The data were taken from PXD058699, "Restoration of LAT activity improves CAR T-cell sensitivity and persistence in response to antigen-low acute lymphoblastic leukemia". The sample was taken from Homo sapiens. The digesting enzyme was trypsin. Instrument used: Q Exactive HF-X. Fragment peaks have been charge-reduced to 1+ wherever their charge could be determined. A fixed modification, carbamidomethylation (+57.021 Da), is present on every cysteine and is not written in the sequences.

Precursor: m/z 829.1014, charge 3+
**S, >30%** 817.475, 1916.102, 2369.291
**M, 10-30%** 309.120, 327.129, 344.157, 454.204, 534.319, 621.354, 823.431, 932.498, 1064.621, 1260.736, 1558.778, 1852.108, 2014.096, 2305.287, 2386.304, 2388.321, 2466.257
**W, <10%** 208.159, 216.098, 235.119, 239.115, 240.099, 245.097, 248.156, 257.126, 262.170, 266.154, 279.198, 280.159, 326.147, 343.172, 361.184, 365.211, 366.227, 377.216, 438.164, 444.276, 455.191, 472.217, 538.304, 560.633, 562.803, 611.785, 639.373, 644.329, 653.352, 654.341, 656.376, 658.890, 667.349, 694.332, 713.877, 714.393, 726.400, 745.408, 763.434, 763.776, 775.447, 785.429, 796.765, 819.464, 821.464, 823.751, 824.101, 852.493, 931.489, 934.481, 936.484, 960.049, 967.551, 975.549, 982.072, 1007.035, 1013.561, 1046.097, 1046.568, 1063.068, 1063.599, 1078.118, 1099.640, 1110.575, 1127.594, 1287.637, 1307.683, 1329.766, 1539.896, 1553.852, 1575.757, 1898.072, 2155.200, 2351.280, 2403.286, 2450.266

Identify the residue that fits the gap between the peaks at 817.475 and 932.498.
That is a gap of 115.023, so it matches aspartate (D) (residue mass 115.027).

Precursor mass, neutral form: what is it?
2484.282 Da, calculated as (m/z − 1.00728) × 3.

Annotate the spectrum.
1916.102: y18-98, 817.475: y8, 2014.096: y18, 932.498: y9, 344.157: b3, 1064.621: y10, 327.129: b3-17, 1260.736: y12, 534.319: y5, 823.431: prec-17(3+), 621.354: y6, 454.204: b4-18, 1539.896: y15-98, 455.191: b4-17, 377.216: PM[+15.9949]K[+4.0251] internal, 216.098: b2, 326.147: b3-18, 366.227: y3, 472.217: b4, 1329.766: y13-98, 257.126: QQ internal, 245.097: PM[+15.9949] internal, 262.170: y2-17, 1063.068: y19-17(2+), 1127.594: b10-98, 444.276: PVK[+4.0251]D internal, 279.198: y2, 248.156: K[+4.0251]D internal

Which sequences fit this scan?
QSQQPM[+15.9949]K[+4.0251]PIS[+79.9663]PVK[+4.0251]DPVSPASQK[+4.0251]
Assignment confidence: 0.99

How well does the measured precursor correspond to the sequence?
Theoretical m/z 829.1018; mass error -0.5 ppm.

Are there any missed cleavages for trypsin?
None.